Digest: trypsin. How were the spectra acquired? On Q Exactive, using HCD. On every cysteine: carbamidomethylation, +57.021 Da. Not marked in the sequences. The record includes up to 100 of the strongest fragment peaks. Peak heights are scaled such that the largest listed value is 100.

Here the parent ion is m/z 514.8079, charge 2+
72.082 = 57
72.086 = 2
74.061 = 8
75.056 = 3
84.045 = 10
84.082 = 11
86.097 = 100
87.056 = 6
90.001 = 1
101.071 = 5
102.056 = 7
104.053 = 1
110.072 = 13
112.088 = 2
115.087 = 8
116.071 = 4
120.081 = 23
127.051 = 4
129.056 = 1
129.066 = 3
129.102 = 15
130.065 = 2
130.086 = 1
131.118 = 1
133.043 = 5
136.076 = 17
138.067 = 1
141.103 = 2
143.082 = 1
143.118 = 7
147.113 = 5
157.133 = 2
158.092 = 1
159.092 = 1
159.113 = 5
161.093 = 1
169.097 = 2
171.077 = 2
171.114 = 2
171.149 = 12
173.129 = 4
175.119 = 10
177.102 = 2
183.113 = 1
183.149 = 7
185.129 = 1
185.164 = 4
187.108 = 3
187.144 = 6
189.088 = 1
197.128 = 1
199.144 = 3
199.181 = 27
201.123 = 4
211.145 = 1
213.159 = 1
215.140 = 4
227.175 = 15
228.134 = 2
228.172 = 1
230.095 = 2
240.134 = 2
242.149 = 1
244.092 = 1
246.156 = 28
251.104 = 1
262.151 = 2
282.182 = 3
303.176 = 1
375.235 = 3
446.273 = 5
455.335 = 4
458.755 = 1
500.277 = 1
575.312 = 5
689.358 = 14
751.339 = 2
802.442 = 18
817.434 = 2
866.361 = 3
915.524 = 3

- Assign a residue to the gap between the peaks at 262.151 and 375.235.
  The gap equals 113.084 and corresponds to leucine or isoleucine (L/I), which has a residue mass of 113.084.

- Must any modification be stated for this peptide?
  No, there is none to report.

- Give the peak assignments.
  84.045 [imm. E-H2O]; 86.097 [imm. L/I]; 87.056 [imm. N]; 102.056 [imm. E]; 112.088 [imm. R-NH3]; 158.092 [y1-NH3]; 175.119 [y1]; 199.181 [a2]; 227.175 [b2]; 262.151 [y2]; 375.235 [y3]; 446.273 [y4]; 575.312 [y5]; 689.358 [y6]; 802.442 [y7]; 915.524 [y8]

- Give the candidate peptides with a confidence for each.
  LLLNEAISR [very strong]

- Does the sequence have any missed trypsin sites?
  Count: 0.

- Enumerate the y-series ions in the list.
  y1, y2, y3, y4, y5, y6, y7 and y8.

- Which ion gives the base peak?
  m/z 86.097 is due to imm. L/I, that is, the immonium ion of leucine or isoleucine.

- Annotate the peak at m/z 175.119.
  The signal at m/z 175.119 is annotated y1: the last residue (R), charge 1+.